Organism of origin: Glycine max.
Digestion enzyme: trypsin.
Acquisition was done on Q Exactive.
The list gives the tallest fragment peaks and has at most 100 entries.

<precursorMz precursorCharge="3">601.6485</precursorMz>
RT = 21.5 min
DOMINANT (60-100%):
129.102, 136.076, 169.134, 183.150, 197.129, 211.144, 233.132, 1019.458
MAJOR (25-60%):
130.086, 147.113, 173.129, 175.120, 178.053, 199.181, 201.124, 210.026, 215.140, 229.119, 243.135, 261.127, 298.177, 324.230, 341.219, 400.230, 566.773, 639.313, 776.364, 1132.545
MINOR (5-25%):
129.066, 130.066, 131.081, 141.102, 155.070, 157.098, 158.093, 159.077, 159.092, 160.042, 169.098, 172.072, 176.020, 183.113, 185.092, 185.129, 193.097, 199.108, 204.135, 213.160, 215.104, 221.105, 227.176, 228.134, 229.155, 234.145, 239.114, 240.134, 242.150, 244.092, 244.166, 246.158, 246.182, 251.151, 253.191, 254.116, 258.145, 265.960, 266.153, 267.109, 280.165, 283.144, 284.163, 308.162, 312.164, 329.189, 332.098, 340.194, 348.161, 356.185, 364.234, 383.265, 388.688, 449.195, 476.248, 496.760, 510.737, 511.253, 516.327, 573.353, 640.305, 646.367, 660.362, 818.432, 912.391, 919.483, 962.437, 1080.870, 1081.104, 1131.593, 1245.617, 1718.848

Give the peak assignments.
175.120 is y(1) | 246.158 is y(2) | 476.248 is y(4) | 639.313 is y(5) | 776.364 is y(6) | 388.688 is y(6)(2+) | 962.437 is y(8) | 1019.458 is y(9) | 1132.545 is y(10) | 566.773 is y(10)(2+) | 1245.617 is y(11) | 261.127 is b(2) | 348.161 is b(3) | 158.093 is y(1)-NH3 | 329.189 is y(3)-H2O | 197.129 is b(2)-CH4SO | 284.163 is b(3)-CH4SO | 233.132 is a(2) | 242.150 is LGA internal | 244.092 is GAD internal | 280.165 is LSP-H2O internal | 298.177 is LSP internal | 324.230 is PLI internal | 136.076 is imm Y

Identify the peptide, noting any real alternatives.
M[Oxidation]LSPLILGADHYETAR
Probability correct: 0.90

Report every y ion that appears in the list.
y1, y2, y4, y5, y6, y8, y9, y10 and y11.

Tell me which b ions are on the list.
b2 and b3.